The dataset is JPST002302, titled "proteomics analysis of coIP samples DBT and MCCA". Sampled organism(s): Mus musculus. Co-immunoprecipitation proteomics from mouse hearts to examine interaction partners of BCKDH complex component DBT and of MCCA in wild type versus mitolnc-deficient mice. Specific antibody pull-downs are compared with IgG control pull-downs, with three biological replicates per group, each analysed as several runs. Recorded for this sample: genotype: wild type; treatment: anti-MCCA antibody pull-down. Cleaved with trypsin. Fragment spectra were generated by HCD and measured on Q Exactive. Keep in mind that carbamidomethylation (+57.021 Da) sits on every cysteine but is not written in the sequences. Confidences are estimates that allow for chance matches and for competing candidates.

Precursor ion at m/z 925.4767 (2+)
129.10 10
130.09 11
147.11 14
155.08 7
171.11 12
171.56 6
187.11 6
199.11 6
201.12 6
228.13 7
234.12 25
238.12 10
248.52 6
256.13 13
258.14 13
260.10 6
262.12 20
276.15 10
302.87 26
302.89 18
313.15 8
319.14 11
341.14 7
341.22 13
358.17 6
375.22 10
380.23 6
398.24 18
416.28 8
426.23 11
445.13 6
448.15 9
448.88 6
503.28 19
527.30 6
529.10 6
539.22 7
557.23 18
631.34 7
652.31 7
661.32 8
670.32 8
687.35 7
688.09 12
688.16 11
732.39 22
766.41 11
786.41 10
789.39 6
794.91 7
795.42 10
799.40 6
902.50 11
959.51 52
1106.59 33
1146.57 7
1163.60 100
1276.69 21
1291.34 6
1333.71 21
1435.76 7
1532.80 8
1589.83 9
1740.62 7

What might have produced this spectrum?
NFGPTGIGFGGLTQQVEK, 99%

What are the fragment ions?
129.10 (y1-18) | 130.09 (y1-17) | 147.11 (y1) | 155.08 (int GP) | 171.11 (int GI) | 199.11 (int PT) | 228.13 (int QV) | 234.12 (a2) | 238.12 (int GPT-18) | 256.13 (int GPT) | 258.14 (y2-18) | 262.12 (b2) | 276.15 (y2) | 313.15 (int GPTG) | 319.14 (b3) | 358.17 (int TQQ) | 375.22 (y3) | 426.23 (int PTGIG) | 503.28 (y4) | 557.23 (b6-17) | 631.34 (y5) | 670.32 (b7-17) | 687.35 (b7) | 732.39 (y6) | 766.41 (y15^2) | 786.41 (y16-17^2) | 794.91 (y16^2) | 795.42 (y16^2 M+1) | 902.50 (y8) | 959.51 (y9) | 1106.59 (y10) | 1146.57 (y11-17) | 1163.60 (y11) | 1276.69 (y12) | 1333.71 (y13)

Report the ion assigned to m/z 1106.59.
m/z 1106.59 is due to y10, that is, the last 10 residues (FGGLTQQVEK), charge 1+.

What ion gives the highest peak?
For m/z 1163.60, the assignment is y11: the last 11 residues (GFGGLTQQVEK), charge 1+.

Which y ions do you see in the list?
y1, y2, y3, y4, y5, y6, y8, y9, y10, y11, y12, y13, y15 and y16.

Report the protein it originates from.
Cysteine and glycine-rich protein 3 (Csrp3, P50462), residues 175 to 192.